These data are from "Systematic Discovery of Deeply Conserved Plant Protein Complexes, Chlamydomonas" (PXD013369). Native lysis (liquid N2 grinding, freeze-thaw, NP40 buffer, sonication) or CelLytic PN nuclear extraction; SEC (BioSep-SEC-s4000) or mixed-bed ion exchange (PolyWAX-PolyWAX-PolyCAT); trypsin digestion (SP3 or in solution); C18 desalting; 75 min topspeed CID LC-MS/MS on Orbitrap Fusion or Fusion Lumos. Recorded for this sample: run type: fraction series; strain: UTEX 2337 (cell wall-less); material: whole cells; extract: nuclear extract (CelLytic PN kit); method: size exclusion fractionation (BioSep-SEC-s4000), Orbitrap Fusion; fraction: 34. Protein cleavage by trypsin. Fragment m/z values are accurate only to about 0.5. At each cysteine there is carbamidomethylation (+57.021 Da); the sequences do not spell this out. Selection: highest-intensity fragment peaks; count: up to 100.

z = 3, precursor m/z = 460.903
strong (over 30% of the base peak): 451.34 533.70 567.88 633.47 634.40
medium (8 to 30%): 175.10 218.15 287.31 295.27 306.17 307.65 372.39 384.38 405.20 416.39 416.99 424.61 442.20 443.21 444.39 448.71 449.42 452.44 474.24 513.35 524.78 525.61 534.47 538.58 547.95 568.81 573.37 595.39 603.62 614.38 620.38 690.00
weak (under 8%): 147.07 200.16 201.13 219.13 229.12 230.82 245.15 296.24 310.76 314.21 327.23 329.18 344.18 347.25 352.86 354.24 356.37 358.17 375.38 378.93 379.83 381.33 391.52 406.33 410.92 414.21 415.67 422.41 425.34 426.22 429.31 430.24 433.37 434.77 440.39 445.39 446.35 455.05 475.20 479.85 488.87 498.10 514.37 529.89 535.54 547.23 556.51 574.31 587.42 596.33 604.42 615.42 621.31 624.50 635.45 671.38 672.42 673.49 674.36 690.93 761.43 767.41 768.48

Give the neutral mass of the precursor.
Computed: 1379.687 Da. Method: (m/z − 1.00728) × 3.

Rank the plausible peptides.
#1 RAGEVTFSQVMR, probability 99%

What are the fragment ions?
175.10 y1 | 306.17 y2 | 307.65 b6^2 | 372.39 b7-18^2 | 384.38 y6^2 | 405.20 y3 | 406.33 y3 isotope | 414.21 b4 | 513.35 b5 | 514.37 b5 isotope | 538.58 b10^2 | 614.38 b6 | 615.42 b6 isotope | 620.38 y5 | 621.31 y5 isotope | 761.43 b7 | 767.41 y6 | 768.48 y6 isotope

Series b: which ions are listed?
b4, b5, b6, b7 and b10.